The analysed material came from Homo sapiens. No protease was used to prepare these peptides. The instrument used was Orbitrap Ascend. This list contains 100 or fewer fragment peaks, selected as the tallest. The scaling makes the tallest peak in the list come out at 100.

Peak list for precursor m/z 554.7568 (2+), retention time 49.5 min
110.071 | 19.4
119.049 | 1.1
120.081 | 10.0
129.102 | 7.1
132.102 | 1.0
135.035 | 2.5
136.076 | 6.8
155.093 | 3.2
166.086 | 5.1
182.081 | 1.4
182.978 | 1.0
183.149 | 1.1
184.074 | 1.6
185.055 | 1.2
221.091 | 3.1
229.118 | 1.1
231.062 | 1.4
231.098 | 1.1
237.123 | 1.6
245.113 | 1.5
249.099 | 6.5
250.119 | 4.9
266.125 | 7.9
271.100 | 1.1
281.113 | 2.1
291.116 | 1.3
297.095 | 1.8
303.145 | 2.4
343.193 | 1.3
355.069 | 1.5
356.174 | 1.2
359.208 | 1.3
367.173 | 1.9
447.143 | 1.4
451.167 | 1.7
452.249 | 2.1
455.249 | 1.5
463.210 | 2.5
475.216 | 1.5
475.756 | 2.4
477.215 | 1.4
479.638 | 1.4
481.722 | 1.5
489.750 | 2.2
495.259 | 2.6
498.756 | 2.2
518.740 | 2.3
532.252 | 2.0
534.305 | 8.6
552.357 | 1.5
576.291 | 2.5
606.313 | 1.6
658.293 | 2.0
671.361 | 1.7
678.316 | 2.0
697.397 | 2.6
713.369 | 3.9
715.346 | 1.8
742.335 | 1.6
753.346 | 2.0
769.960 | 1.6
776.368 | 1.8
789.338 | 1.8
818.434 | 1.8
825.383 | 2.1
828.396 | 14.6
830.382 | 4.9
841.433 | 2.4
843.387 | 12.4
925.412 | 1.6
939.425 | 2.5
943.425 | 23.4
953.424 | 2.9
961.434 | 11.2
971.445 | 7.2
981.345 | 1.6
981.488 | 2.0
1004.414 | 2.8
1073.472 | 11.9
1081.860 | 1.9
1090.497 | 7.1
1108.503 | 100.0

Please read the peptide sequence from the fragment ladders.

The precursor sits at m/z 554.7568 with charge 2+, so the neutral mass is 1107.499 Da.

In the y series, reading runs from the C-terminus and begins at water plus a proton (19.018):
y1 166.086: +147.068 = F
y2 281.113: +115.027 = D
y? 742.335: +461.222 = residues left unassigned
y? 843.387: +101.052 = T
y? 971.445: +128.058 = Q
Intact peptide (MH+) less the final y ion: 137.06 = H

The b series goes from the N-terminus, and its starting value is a proton (1.007):
b2 266.125: +265.118 = possibly H + Q
b3 367.173: +101.048 = T
b4 495.259: +128.086 = K
b6 713.369: +218.110 = possibly A + F
b7 828.396: +115.027 = D
b8 943.425: +115.029 = D
What remains between the final b ion and the whole peptide (MH+, less water)? 147.07 = F

Sequence with mass gaps: HQTK<gap 218.110>DDF.

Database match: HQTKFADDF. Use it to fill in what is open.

218.110 Da is FA, whose residues add up to 218.106.
Whole peptide: calculated 1107.499 Da, measured 1107.499.

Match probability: 99%
Matched peaks: y1 = 166.086, y2 = 281.113, y6 = 742.335, y7 = 843.387, y8 = 971.445, b2 = 266.125, b3 = 367.173, b4 = 495.259, b6 = 713.369, b7 = 828.396, b8 = 943.425, y7-H2O = 825.383, y8-H2O = 953.424, y8-H2O²⁺ = 477.215, b2-NH3 = 249.099, b8-H2O = 925.412, b8-H2O²⁺ = 463.210, prec = 1108.503, Imm-H = 110.071, Imm-F = 120.081
Likely interfering peptide: KYFHPPAHL, 2+, precursor 555.30. Ions: y1 = 132.102, y5 = 534.305, b4 = 576.291, y6 = 671.361, y7 = 818.434, b7 = 841.433, y8 = 981.488